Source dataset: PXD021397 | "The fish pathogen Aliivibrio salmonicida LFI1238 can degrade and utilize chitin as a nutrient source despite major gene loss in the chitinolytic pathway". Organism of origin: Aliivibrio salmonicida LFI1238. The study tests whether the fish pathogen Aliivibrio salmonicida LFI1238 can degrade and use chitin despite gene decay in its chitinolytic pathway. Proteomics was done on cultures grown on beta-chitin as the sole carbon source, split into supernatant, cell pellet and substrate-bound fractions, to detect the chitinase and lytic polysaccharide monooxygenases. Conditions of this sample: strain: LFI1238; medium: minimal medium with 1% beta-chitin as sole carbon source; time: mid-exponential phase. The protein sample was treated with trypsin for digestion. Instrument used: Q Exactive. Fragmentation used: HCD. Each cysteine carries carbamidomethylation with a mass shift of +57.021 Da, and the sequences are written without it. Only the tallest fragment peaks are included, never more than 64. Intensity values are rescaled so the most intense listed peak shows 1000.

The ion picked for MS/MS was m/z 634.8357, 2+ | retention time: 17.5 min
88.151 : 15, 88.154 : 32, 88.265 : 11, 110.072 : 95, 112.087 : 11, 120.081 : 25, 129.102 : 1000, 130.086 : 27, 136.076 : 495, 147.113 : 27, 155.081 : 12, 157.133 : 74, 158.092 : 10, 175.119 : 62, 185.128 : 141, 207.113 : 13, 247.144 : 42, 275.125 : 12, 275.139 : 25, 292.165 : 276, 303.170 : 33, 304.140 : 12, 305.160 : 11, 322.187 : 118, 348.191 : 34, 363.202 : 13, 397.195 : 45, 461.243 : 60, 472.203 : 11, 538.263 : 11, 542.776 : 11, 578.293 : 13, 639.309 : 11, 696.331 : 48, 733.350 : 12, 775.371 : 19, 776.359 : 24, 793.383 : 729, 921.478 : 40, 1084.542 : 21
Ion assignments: 112.087 imm(R-NH3), 120.081 imm(F), 136.076 imm(Y), 155.081 internal-PG, 157.133 a2, 158.092 y1-NH3, 175.119 y1, 185.128 b2, 292.165 internal-YK, 305.160 y2-NH3, 322.187 y2, 348.191 b3, 363.202 internal-AYK, 397.195 y7^2, 461.243 y8^2, 472.203 internal-PGTSE, 538.263 y4, 542.776 y9^2, 578.293 y10^2, 639.309 y5, 696.331 y6, 775.371 y7-H2O, 776.359 y7-NH3, 793.383 y7, 921.478 y8, 1084.542 y9
Likeliest peptide: LAYKPGTSEFR
Probability correct: 99%
Competing matches: none
Modified residues: none; Calculated mass: 1267.6561 Da; Error: +0.6 ppm; Cleavages seen: 9 of 10; Organism: Aliivibrio salmonicida; Order not shown by the fragments: S8-E9